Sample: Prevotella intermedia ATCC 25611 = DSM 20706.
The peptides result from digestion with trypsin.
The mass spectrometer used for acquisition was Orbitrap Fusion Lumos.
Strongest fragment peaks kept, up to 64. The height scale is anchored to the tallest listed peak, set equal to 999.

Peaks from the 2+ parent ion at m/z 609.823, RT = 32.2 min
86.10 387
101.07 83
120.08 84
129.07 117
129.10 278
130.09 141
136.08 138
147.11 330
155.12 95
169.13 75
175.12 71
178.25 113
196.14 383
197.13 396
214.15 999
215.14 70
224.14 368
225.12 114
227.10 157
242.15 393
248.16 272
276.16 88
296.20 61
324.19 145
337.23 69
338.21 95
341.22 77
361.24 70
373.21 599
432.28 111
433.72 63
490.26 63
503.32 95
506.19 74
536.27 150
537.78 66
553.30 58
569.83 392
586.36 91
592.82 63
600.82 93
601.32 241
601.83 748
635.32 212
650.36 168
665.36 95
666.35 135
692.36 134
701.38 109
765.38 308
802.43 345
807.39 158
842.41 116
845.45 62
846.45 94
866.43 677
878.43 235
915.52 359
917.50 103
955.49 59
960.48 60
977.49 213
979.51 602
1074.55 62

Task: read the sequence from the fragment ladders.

Precursor (2+) at m/z 609.823: neutral mass 1217.631 Da.

y ions, from the C-terminus, starting at water plus a proton (19.018):
y1 147.11: +128.09 = K
y2 276.16: +129.05 = E
y3 373.21: +97.05 = P
y4 536.27: +163.06 = Y
y(n) 692.36: +156.09 = a gap (could be R, or G + V, in either order)
y(n) 807.39: +115.03 = D
y(n) 878.43: +71.04 = A
y(n) 977.49: +99.06 = V
Beyond the last y ion, up to the whole peptide (MH+): 241.15 = a gap (could be L/I + Q, in either order)

The b ions, taken from the N-terminus, build up from a proton (1.007):
b2 242.15: +241.14 = a gap (could be L/I + Q, in either order)
b3 341.22: +99.07 = V

Result: [gap 241.14]VAD[gap 156.09]YPEK, incomplete where a mass is shown.

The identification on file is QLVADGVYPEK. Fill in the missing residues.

QL accounts for the 241.14 gap (calc. 241.143).
GV accounts for the 156.09 gap (calc. 156.090).
Calculated mass 1217.629 Da; observed 1217.631 Da.

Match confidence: 99%
Ion assignments: 147.11 y1 | 276.16 y2 | 373.21 y3 | 536.27 y4 | 692.36 y6 | 807.39 y7 | 878.43 y8 | 977.49 y9 | 242.15 b2 | 341.22 b3 | 129.10 y1-H2O | 130.09 y1-NH3 | 224.14 b2-H2O | 225.12 b2-NH3 | 324.19 b3-NH3 | 665.36 b7-H2O | 666.35 b7-NH3 | 101.07 a1 | 214.15 a2 | 600.82 p-H2O^2 | 86.10 immonium L/I | 136.08 immonium Y